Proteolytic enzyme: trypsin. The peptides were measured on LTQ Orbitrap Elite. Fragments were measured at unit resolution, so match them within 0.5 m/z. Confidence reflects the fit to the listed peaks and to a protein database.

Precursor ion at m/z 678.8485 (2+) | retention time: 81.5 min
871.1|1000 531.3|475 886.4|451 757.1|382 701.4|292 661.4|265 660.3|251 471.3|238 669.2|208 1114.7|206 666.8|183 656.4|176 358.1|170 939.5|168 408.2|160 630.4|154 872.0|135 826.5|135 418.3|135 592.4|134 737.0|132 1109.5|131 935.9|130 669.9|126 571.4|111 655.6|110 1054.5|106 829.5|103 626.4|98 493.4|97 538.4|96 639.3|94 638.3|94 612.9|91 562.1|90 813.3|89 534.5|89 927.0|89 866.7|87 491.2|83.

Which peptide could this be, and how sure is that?
NQDLGQAVLDAGR - 99%

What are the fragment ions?
- 531.3: y5
- 886.4: y9
- 701.4: y7
- 471.3: b4
- 1114.7: y11
- 656.4: b6
- 358.1: b3
- 939.5: b9
- 630.4: y6
- 826.5: b8
- 418.3: y4
- 669.9: precursor-H2O(2+)
- 1054.5: b10
- 829.5: y8
- 639.3: b6-NH3
- 638.3: b6-H2O

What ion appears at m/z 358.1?
The identity of the m/z 358.1 peak is b3: the first 3 residues (NQD), charge 1+.

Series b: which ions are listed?
b3, b4, b6, b8, b9 and b10.

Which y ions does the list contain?
y4, y5, y6, y7, y8, y9 and y11.